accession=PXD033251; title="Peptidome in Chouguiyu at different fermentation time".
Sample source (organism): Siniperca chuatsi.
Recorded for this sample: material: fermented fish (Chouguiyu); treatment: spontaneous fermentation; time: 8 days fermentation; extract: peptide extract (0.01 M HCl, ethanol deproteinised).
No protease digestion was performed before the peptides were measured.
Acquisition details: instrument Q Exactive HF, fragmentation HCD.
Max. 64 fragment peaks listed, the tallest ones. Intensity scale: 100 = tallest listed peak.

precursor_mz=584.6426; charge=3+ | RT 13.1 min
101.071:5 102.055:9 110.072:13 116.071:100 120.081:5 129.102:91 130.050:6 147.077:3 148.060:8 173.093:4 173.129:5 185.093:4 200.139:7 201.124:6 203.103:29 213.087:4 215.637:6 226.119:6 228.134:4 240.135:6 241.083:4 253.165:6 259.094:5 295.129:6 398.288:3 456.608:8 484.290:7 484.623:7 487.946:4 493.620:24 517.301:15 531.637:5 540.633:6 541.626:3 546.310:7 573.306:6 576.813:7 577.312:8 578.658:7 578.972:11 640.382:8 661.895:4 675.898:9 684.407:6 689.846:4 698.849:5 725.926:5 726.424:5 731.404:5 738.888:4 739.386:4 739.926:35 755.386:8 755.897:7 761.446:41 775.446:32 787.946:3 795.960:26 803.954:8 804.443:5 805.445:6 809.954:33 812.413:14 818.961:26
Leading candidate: KNIEDKADRKKMFE, probability 0.90
PTMs: none; Elemental formula: C75H126N22O24S; Calculated monoisotopic mass: 1750.9036 Da; Protein match: Troponin I (B9VJM2); Protein positions: 156-169
Peaks accounted for: 812.413: y13++, 578.972: precursor-NH3+++, 102.055: immonium E, 577.312: y9++ iso1, 755.386: y12++, 148.060: y1+, 576.813: y9++, 295.129: y2+, 226.119: b2-NH3+, 130.050: y1-H2O+, 698.849: y11++, 120.081: immonium F, 689.846: y11-H2O++